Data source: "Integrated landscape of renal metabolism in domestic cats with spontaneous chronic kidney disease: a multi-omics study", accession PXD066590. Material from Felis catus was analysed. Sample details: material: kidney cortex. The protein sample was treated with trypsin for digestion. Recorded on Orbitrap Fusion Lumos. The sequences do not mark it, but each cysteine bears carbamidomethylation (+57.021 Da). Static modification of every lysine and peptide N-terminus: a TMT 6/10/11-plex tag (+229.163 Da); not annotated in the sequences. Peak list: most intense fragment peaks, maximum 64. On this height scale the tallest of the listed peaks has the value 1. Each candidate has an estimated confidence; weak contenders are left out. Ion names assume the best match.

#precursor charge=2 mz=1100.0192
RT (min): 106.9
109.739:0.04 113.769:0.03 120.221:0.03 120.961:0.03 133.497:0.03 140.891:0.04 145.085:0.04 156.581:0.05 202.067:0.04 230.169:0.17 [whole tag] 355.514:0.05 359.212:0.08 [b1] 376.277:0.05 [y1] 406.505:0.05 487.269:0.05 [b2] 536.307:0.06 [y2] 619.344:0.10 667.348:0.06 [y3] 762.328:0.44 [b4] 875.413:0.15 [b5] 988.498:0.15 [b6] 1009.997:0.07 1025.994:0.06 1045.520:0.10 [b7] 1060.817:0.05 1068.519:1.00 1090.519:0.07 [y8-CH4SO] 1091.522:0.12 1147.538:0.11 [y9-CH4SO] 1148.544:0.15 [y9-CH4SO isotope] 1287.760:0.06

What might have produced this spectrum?
EQCDLLGPGM(+15.99)ADMCK (probable, 95%)